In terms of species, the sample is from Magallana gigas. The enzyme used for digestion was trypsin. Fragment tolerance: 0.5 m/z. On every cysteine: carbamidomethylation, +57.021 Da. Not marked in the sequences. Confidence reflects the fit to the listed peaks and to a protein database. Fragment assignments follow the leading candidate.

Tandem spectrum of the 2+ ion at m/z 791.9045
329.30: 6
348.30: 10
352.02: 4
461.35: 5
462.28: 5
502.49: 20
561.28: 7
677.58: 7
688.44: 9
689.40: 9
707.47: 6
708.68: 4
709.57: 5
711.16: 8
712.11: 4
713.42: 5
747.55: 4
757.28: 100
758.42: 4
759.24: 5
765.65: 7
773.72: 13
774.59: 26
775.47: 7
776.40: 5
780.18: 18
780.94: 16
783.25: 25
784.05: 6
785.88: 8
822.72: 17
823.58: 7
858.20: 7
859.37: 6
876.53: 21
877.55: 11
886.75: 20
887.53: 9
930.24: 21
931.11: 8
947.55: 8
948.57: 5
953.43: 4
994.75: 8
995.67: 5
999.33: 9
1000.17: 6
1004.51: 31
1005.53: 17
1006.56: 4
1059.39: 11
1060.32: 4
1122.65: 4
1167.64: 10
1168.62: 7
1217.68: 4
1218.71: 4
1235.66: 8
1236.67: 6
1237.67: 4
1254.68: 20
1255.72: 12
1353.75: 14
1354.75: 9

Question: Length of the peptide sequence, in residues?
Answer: Peptide length = 15 residues.

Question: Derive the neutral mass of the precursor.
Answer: 1581.794 Da; that is (m/z − 1.00728) times 2.

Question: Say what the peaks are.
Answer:
1004.51  y10
783.25  precursor-H2O^2
876.53  y8
1254.68  y12
1005.53  y10 isotope
1353.75  y13
1255.72  y12 isotope
877.55  y8 isotope
1167.64  y11
348.30  y3
1354.75  y13 isotope
688.44  y6
947.55  y9
1235.66  b12
561.28  b5-H2O
1168.62  y11 isotope
677.58  y13^2
707.47  b7
329.30  b3
461.35  y4
948.57  y9 isotope
1218.71  b12-NH3
1122.65  b11
1217.68  b12-H2O

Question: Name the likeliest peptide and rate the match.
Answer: TQVSYGASTNLLSNK - 99%

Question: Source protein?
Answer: Metabotropic glutamate receptor 2 (CGI_10007225, K1QQK5), residues 163 to 177.